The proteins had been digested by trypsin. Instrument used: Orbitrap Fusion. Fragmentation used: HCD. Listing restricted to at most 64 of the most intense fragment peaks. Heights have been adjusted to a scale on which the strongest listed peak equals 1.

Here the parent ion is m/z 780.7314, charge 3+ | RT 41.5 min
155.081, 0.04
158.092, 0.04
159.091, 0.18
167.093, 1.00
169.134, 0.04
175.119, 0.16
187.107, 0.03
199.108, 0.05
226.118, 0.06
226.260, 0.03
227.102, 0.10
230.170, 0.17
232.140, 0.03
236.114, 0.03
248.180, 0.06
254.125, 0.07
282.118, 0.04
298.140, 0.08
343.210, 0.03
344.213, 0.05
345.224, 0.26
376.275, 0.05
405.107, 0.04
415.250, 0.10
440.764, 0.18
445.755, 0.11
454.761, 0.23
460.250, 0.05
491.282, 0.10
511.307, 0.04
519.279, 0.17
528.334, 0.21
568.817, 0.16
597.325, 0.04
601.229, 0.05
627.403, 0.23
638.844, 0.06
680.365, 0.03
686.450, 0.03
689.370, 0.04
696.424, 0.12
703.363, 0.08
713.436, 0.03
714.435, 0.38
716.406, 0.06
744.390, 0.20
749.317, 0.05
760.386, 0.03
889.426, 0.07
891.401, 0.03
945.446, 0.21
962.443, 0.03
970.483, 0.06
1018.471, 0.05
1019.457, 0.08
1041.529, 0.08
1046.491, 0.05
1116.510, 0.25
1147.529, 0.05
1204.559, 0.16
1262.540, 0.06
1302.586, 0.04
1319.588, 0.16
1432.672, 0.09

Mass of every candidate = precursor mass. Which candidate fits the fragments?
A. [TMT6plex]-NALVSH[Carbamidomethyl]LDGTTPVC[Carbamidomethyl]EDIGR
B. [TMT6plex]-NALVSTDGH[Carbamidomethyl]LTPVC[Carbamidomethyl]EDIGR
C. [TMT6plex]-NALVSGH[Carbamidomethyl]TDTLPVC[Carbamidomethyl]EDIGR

A, i.e. [TMT6plex]-NALVSH[Carbamidomethyl]LDGTTPVC[Carbamidomethyl]EDIGR. A count of matched b and y ions gives 18 for A, 12 for B and 11 for C.

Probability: 90%
Labelled peaks: y1-17 at 158.092, y1 at 175.119, internal VS at 187.107, internal TP at 199.108, whole tag at 230.170, y2 at 232.140, internal SH[Carbamidomethyl]-28 at 254.125, internal SH[Carbamidomethyl] at 282.118, b1 at 344.213, y3 at 345.224, internal C[Carbamidomethyl]ED at 405.107, b2 at 415.250, b6-18^2 at 445.755, b6^2 at 454.761, y4 at 460.250, b7^2 at 511.307, b3 at 528.334, b8^2 at 568.817, b9^2 at 597.325, internal PVC[Carbamidomethyl]ED at 601.229, b4 at 627.403, b10-18^2 at 638.844, b11-18^2 at 689.370, b5-18 at 696.424, b5 at 714.435, y8 at 945.446, y9 at 1046.491, y11 at 1204.559, y12 at 1319.588, y13 at 1432.672